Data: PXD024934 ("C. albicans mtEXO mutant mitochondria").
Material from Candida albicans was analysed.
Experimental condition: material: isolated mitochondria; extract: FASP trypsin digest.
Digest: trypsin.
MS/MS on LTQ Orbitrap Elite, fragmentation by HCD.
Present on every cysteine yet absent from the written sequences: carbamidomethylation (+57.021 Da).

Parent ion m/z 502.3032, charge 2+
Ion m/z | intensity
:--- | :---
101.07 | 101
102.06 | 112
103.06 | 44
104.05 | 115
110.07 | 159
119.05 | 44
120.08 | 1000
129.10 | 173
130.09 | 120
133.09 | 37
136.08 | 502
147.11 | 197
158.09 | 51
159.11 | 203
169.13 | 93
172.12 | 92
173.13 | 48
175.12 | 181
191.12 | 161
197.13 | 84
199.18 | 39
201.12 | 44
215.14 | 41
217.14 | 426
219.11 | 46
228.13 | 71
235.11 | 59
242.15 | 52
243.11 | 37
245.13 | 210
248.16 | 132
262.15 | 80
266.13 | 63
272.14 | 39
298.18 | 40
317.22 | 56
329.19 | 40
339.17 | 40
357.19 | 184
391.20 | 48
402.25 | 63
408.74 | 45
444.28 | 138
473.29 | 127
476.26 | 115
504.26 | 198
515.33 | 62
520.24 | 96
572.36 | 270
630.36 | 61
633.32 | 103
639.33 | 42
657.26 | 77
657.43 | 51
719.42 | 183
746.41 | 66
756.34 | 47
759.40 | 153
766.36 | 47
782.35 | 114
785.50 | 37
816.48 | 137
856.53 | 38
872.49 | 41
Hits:
* FAQLNIAVK: 99%
Modified residues: none; Calculated monoisotopic mass: 1002.5862 Da; Mass error: +5.6 ppm; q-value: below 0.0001; Organism: Candida albicans
Fragment matches: 120.08 immonium F | 147.11 y1 | 129.10 y1-H2O | 191.12 a2 | 130.09 y1-NH3 | 101.07 immonium Q | 317.22 y3 | 657.43 y6 | 219.11 b2 | 856.53 y8 | 785.50 y7
Looks chimeric with: MLEDIINR (2+), giving 175.12 y1 | 402.25 y3 | 515.33 y4 | 630.36 y5 | 759.40 y6 | 872.49 y7